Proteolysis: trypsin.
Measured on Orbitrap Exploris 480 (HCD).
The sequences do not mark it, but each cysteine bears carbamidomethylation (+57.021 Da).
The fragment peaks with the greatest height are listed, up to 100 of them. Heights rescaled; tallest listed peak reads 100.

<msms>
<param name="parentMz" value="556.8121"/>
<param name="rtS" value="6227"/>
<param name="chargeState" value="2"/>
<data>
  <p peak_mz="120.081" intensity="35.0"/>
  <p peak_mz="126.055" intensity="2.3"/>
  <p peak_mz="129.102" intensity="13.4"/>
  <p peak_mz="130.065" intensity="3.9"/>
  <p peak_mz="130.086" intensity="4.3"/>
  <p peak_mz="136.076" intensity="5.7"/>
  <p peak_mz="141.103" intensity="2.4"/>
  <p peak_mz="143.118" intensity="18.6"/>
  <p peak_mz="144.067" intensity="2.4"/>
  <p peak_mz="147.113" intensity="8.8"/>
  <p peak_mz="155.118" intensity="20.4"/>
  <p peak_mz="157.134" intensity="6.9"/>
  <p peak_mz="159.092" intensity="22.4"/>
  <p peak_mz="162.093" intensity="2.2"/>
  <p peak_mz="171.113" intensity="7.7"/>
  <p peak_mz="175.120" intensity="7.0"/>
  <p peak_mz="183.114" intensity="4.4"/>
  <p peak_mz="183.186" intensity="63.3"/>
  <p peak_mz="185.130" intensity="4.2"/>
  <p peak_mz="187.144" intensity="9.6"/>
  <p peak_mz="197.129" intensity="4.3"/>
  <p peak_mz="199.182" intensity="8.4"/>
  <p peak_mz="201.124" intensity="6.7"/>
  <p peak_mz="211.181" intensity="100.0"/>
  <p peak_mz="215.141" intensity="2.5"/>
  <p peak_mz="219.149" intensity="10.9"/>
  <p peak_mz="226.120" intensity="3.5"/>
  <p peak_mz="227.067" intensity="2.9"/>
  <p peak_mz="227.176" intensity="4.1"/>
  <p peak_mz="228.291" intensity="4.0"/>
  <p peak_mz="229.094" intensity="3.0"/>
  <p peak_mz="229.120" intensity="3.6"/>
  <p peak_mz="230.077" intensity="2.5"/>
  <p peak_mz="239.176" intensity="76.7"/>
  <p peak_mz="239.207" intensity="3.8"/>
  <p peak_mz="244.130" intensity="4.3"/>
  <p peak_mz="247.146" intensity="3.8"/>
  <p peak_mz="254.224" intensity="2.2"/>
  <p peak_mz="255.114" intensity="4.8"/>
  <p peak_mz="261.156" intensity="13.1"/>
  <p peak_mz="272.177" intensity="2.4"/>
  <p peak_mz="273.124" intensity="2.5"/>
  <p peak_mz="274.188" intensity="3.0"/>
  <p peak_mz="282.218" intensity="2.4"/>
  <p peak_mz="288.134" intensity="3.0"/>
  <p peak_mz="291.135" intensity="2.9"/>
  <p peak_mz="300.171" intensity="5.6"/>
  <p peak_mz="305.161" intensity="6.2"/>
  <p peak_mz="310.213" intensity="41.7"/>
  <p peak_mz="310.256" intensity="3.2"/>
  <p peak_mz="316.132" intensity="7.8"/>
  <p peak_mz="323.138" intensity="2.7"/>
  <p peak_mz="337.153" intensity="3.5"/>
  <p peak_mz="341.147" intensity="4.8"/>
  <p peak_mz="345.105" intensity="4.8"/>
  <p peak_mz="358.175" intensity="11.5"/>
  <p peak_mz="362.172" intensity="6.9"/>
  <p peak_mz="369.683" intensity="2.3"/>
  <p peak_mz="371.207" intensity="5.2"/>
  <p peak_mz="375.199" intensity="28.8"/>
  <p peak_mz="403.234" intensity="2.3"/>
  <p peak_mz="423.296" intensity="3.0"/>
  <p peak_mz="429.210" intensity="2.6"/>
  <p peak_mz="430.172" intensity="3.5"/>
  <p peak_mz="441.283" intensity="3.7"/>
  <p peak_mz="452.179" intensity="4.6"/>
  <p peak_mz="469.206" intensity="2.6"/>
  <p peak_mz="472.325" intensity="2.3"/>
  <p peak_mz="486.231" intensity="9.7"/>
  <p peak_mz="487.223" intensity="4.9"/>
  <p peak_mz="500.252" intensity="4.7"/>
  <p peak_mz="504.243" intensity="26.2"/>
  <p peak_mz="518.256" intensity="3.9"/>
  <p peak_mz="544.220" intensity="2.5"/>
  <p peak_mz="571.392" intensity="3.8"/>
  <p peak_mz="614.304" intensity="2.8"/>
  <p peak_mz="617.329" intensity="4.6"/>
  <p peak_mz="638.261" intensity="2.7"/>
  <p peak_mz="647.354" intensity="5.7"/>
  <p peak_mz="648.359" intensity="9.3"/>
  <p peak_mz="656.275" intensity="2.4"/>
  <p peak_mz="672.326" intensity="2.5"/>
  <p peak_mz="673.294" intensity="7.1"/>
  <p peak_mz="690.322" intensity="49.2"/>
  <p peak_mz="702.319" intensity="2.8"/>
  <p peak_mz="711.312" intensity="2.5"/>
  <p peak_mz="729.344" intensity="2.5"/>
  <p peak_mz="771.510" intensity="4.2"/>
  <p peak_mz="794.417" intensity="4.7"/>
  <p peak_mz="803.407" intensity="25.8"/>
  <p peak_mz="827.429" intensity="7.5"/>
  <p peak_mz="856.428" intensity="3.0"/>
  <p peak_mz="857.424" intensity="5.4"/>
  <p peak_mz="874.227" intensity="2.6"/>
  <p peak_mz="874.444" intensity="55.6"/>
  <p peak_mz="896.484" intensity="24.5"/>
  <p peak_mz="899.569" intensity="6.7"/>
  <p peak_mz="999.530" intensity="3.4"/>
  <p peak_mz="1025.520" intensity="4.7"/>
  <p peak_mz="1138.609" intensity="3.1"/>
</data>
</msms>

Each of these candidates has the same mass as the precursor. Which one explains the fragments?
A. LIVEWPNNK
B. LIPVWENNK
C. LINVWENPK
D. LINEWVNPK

Option B.

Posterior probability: 0.99
Identified fragments:
ion	m/z
y1-H2O	129.10
y1-NH3	130.09
y1	147.11
immonium W	159.09
a2	199.18
b2	227.18
y2-NH3	244.13
y2	261.16
internal IPV	310.21
y5-NH3^2+	337.15
y3-NH3	358.18
y3	375.20
b4	423.30
internal WEN	430.17
y4-H2O	486.23
y4	504.24
internal WENN	544.22
y5-NH3	673.29
y5	690.32
y8	999.53